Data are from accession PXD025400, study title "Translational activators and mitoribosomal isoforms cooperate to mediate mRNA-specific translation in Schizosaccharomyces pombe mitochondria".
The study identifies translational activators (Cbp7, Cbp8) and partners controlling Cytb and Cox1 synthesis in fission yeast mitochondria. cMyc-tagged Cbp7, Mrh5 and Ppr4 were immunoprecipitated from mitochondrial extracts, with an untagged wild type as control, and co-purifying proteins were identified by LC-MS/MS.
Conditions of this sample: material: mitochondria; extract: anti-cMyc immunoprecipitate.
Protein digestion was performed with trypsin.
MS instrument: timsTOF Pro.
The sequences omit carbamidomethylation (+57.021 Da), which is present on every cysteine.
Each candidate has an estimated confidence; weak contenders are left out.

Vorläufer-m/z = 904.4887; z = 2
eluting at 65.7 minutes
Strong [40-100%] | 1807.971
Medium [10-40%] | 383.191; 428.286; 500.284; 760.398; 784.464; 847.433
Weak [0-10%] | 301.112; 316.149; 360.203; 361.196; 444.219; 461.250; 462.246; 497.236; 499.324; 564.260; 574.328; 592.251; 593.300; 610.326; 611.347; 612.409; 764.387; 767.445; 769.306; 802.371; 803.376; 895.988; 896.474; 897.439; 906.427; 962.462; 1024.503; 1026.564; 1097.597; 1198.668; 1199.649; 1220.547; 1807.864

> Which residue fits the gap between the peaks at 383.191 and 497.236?
Gap of 114.045 observed, consistent with residue mass 114.043 for asparagine (N).

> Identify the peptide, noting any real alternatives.
PVADNLTANQPLLTGQR - confident

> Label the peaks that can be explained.
int ADN (301.112), y3 (360.203), b4 (383.191), y4-NH3 (444.219), y4 (461.250), b5 (497.236), y5 (574.328), b6-NH3 (593.300), b6 (610.326), b8-H2O (764.387), y7-NH3 (767.445), y7 (784.464), y16-NH3^2 (847.433), prec-NH3^2 (895.988), b10 (1024.503), y9 (1026.564), y10 (1097.597), y11 (1198.668), prec (1807.971)

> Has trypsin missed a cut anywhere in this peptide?
No, none.

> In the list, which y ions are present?
y3, y4, y5, y7, y9, y10 and y11.

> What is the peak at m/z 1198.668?
m/z 1198.668 is assigned as y11, that is, the last 11 residues (TANQPLLTGQR), charge 1+.